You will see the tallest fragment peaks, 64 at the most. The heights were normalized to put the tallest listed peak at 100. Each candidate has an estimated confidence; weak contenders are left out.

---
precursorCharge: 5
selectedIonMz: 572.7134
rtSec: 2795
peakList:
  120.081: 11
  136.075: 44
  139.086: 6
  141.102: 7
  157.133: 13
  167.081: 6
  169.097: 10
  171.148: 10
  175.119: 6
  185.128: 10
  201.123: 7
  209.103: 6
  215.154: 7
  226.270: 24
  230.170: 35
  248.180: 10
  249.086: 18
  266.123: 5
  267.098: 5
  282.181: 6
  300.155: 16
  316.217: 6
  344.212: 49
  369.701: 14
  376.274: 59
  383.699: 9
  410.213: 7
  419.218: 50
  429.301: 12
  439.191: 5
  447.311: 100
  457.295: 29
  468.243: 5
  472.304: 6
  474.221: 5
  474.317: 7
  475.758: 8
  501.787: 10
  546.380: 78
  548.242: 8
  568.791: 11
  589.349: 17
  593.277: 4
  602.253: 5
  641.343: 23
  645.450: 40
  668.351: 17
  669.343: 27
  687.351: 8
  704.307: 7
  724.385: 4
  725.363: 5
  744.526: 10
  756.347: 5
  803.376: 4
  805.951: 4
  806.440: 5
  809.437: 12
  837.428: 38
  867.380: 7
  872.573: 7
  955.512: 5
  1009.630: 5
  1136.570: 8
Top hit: [TMT6plex]-NIDN[Ammonia-loss]PALADIYTEHAHQVVVAK[TMT6plex] (75%) / anything else (25%)
Measured neutral mass: 2858.531 Da
Peak assignments: Y immonium = 136.075; PA-CO internal = 141.102; AL-CO internal = 157.133; PA internal = 169.097; AL internal = 185.128; HA internal = 209.103; cleaved tag = 230.170; HQ internal = 266.123; PAL internal = 282.181; LAD internal = 300.155; a1 = 316.217; b1 = 344.212; y1 = 376.274; a2 = 429.301; TEHA internal = 439.191; y2 = 447.311; b2 = 457.295; PALAD internal = 468.243; HAHQ internal = 474.221; y3 = 546.380; a4 = 641.343; y4 = 645.450; b4 = 669.343; y5 = 744.526; y12++ = 805.951; a6 = 809.437; b6 = 837.428; y6 = 872.573; y15++ = 955.512; y7 = 1009.630; b9 = 1136.570

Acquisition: Organism of origin: Homo sapiens. Experimental condition: strain: SaOS-2; material: osteosarcoma cells; tmt mix: MST4 overexpression and empty vector control, three replicates each. The protease here was trypsin. Tandem mass spectra were obtained on Orbitrap Fusion by means of HCD fragmentation.